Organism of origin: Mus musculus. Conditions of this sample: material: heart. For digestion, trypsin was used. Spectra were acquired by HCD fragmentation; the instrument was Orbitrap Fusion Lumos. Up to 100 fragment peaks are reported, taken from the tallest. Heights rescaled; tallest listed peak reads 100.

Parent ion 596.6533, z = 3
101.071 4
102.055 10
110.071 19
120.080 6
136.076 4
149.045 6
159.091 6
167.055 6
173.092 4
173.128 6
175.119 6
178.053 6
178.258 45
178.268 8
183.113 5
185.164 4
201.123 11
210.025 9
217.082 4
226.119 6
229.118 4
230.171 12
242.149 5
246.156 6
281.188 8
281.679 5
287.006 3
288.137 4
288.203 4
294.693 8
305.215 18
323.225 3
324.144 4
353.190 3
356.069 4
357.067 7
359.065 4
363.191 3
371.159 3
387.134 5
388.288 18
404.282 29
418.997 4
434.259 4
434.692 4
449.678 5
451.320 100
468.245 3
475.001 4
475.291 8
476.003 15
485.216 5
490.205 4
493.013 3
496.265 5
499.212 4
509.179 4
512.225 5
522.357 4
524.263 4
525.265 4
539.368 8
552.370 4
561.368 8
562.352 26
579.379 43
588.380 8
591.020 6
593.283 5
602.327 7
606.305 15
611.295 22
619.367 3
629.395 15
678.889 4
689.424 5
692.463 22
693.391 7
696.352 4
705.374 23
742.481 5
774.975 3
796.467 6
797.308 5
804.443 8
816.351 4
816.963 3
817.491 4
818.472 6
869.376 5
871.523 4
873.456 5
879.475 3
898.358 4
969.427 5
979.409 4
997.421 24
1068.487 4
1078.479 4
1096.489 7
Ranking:
1) VTWHSPC[+57.0215]EVLQK[+304.2071], probability 99%
Molecular formula: C74[13C]7H127N19[15N]2O22S
Calculated mass: 1786.9361 Da
Mass error: +1.1 ppm
Share of listed intensity explained: 45%
Source protein: Malonyl-CoA decarboxylase, mitochondrial (Mlycd, Q99J39)
Protein positions: 199-210
Matched peaks:
101.07	Imm-Q
102.06	Imm-E
110.07	Imm-H
159.09	Imm-W
173.13	a2
183.11	b2-H2O
201.12	b2
281.68	y2-NH3++
305.22	intact tag
387.13	internal PC[+57.0215]E
434.69	b7++
451.32	y1
490.21	b8-H2O++
496.27	a4
499.21	b8++
512.23	internal TWHS
524.26	b4
561.37	y2-H2O
562.35	y2-NH3
579.38	y2
593.28	b5-H2O
611.30	b5
692.46	y3
969.43	a8
979.41	b8-H2O
997.42	b8
1068.49	a9
1078.48	b9-H2O
1096.49	b9